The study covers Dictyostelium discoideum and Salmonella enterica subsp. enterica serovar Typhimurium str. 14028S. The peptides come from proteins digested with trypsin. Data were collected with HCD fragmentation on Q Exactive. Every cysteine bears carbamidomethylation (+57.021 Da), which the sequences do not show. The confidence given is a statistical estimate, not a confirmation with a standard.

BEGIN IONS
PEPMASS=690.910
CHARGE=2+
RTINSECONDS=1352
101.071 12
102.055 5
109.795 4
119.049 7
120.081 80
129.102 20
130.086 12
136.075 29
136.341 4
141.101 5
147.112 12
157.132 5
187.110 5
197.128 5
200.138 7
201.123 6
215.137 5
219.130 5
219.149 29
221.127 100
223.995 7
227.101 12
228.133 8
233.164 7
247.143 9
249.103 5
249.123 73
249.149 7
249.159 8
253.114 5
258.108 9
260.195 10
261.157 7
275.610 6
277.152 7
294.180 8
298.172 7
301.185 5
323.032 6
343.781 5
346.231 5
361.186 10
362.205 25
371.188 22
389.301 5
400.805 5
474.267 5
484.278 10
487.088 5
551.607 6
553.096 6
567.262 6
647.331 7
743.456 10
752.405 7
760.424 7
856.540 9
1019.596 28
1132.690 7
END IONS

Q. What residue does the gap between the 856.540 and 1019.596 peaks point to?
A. Here the gap is 163.056, a match for tyrosine (Y) with its residue mass of 163.063.

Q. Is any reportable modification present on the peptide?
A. The answer is no.

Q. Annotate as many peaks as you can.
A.
147.112,y1 +K
260.195,y2 +L
743.456,y6
856.540,y7 +I
1019.596,y8 +Y
1132.690,y9 +L
249.123,b2 +TF
362.205,b3 +L
129.102,y1-H2O
130.086,y1-NH3
221.127,a2
233.164,internal FL-CO
249.159,internal LY-CO
258.108,internal EQ
261.157,internal FL
277.152,internal LY
371.188,internal IEQ
101.071,immonium Q
102.055,immonium E
120.081,immonium F
136.075,immonium Y

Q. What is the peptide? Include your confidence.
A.
1. TFLYIEQLILK: almost certain

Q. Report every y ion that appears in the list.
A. y1, y2, y6, y7, y8 and y9.